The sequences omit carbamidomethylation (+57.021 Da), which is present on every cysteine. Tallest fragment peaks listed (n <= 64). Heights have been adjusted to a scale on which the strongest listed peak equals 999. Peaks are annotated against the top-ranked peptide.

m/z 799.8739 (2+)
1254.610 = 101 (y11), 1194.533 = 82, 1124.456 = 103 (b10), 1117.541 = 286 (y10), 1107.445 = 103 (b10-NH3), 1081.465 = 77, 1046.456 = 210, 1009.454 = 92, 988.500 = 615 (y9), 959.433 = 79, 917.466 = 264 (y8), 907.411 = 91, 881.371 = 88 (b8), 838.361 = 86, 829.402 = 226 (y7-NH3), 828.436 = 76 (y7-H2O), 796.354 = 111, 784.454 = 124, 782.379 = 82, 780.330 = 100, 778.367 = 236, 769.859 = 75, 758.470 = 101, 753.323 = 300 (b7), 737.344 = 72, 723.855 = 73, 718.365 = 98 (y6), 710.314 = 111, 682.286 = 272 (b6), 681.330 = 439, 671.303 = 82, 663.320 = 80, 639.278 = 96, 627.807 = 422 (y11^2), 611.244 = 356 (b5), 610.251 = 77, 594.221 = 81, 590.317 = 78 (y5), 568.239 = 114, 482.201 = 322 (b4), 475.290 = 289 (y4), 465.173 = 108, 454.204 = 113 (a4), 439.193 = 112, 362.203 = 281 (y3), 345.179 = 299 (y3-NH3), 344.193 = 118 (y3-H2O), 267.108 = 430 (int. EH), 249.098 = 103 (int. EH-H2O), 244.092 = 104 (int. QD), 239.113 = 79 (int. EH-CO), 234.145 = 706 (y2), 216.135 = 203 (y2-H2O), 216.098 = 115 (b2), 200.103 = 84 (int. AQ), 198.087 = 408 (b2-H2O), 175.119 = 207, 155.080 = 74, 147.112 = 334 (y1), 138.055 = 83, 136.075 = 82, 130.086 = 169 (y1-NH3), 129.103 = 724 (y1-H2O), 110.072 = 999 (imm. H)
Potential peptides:
- (+43.01)-TAEHEAAQQDLQSK | 99%
Mods: carbamylation on the N-terminus
Chemical formula: C64H103N21O27
Calculated monoisotopic mass: 1597.7332 Da
Precursor error: +0.0 ppm
Intensity explained: 73%
Protein match: Kinectin (KTN1, Q86UP2)
Protein positions: 508-521
Measured neutral mass: 1597.733 Da
Order not shown by the fragments: T1-A2

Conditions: Biological source: Homo sapiens. Sample conditions: material: lung tissue; clinical group: adjacent non-tumor lung; method: label-free LC-MS/MS, Q Exactive, basic reversed-phase fractionation; fraction: bRPLC fraction 11. The peptides come from proteins digested with trypsin. Fragmentation was done with HCD.